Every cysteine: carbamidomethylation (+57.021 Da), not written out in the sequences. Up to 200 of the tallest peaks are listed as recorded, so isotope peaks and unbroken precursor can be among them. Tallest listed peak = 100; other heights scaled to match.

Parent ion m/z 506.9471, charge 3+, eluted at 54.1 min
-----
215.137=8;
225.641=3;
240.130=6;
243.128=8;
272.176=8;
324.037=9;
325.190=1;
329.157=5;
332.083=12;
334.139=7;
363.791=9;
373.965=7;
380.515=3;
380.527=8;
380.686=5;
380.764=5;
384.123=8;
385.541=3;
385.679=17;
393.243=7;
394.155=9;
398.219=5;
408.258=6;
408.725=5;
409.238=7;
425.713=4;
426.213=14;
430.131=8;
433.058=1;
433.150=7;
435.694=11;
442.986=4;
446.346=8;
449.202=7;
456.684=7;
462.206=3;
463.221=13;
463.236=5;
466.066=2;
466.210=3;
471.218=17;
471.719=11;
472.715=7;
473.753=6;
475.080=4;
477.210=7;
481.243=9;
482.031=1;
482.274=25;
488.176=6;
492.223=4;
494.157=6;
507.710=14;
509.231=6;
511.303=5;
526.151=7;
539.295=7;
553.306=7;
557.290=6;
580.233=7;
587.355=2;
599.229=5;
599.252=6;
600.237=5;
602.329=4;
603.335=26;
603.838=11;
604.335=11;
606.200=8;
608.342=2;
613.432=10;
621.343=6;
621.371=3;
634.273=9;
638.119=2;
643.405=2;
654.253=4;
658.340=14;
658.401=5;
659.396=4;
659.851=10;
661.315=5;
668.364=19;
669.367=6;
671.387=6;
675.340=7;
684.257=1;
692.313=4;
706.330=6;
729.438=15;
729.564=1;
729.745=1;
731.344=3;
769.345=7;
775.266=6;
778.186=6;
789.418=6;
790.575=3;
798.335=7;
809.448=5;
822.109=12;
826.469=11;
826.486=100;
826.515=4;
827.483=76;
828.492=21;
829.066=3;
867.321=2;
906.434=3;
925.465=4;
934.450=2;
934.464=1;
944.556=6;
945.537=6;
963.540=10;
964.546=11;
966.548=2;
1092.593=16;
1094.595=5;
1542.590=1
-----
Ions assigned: {"587.355": "y(4)", "658.401": "y(5) +A", "729.438": "y(6) +A", "826.486": "y(7) +P", "963.540": "y(8) +H", "482.274": "y(8)^2+", "1092.593": "y(9) +E", "603.335": "y(10)^2+ +L", "809.448": "y(7)-NH3", "409.238": "b(4)-H2O", "675.340": "b(6)-H2O", "240.130": "int(PAA)", "329.157": "int(AAW)", "509.231": "int(ELEH)", "539.295": "int(PAAWL)", "603.838": "y(10)^2+ M+1", "604.335": "y(10)^2+ M+2", "827.483": "y(7) M+1", "828.492": "y(7) M+2", "964.546": "y(8) M+1"}
Top candidate: ALELEHPAAWLLR - 99%
Molecular formula: C71H111N19O18; Calculated mass: 1517.8354 Da; Precursor mass error: -10.5 ppm; Matched intensity: 38%; Measured neutral mass: 1517.819 Da; Order not shown by the fragments: A1-E3, W10-R13

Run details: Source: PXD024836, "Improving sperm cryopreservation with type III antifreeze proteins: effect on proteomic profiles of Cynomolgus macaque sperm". Conditions of this sample: organism: Macaca fascicularis; material: sperm. Digested with trypsin. Instrument = timsTOF Pro.